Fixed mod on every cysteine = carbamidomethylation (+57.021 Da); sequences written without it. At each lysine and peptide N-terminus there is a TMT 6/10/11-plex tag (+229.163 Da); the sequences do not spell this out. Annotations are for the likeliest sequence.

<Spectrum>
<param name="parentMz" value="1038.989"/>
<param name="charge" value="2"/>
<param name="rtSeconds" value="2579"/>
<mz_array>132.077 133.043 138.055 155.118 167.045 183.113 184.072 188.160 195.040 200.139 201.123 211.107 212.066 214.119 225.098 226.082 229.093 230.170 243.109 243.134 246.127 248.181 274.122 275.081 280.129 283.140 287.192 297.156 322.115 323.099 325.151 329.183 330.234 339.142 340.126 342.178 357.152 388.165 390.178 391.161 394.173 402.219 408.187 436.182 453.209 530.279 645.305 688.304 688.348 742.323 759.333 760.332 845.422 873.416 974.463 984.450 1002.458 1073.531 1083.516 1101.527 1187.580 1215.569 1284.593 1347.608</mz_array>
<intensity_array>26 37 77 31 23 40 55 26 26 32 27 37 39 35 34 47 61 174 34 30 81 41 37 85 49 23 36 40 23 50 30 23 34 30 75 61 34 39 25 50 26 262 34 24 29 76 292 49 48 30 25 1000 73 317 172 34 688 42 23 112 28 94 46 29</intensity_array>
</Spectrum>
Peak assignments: b(1) (287.192) | b(2) (402.219) | b(3) (530.279) | b(4) (645.305) | b(5) (760.332) | b(6) (873.416) | b(7) (1002.458) | b(8) (1101.527) | b(9) (1215.569) | y(3)-H2O (329.183) | b(5)-H2O (742.323) | b(7)-H2O (984.450) | b(8)-H2O (1083.516) | a(6) (845.422) | a(7) (974.463) | a(8) (1073.531) | a(9) (1187.580) | int. VN (214.119) | int. NN (229.093) | int. QN (243.109) | int. LE (243.134) | int. CL-CO (246.127) | int. CL (274.122) | int. NC (275.081) | int. NNL (342.178) | int. QNN (357.152) | int. NCL (388.165) | imm(C(cam)) (133.043) | whole tag (230.170)
Suggested sequence: GDQDDLEVNCLQNNLT (99%)
Modifications: only the fixed ones; Formula: C81[13C]4H138N23[15N]O34S; Theoretical neutral mass: 2075.9633 Da; Cleavages seen: 9 of 15; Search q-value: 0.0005; Organism: Rattus norvegicus; Residues whose order the peaks leave open: C10-T16

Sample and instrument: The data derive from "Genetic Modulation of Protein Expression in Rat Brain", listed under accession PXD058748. The sample is from Rattus norvegicus. Protease for the digest: trypsin. Run on Orbitrap Fusion, fragmented with HCD.